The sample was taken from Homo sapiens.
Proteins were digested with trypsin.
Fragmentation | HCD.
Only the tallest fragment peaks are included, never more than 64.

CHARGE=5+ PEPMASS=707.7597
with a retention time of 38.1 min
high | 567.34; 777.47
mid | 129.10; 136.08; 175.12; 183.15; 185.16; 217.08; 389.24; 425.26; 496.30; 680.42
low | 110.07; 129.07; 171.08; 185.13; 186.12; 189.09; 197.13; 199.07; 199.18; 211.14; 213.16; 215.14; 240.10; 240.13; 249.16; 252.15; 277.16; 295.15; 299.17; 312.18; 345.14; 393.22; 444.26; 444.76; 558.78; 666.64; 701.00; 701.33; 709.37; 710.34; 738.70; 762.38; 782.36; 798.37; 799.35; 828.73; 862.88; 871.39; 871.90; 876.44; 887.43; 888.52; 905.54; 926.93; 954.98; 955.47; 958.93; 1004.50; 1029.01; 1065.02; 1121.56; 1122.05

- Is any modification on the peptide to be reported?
  No modifications to list.

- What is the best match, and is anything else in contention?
  VIGKGSEKSDDNSYDEKYLIATSEQPIAALHR 99%

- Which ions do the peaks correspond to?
  - y1, 175.12
- y2, 312.18
- y3, 425.26
- y4, 496.30
- y5, 567.34
- y6, 680.42
- y7, 777.47
- y7++, 389.24
- y25+++, 955.47
- b2, 213.16
- b11++, 558.78
- b15++, 798.37
- b16++, 862.88
- b17++, 926.93
- b19+++, 710.34
- y2-NH3, 295.15
- y8-NH3++, 444.76
- a2, 185.16
- int(TS-H2O), 171.08
- int(PI-CO), 183.15
- int(IA), 185.13
- int(GK), 186.12
- int(TS), 189.09
- int(SE-H2O), 199.07
- int(PI), 211.14
- int(SE), 217.08
- int(YL-CO), 249.16
- int(YL), 277.16
- int(SEQ), 345.14
- imm(H), 110.07
- imm(Y), 136.08

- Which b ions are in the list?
  b2, b11, b15, b16, b17 and b19.

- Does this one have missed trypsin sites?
  Missed after K4, K8 and K17; count 3.

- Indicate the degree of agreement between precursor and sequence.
  The computed m/z is 707.7600; the error is therefore -0.5 ppm.

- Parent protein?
  Serine--tRNA ligase, cytoplasmic (SARS1, P49591), residues 250 to 281.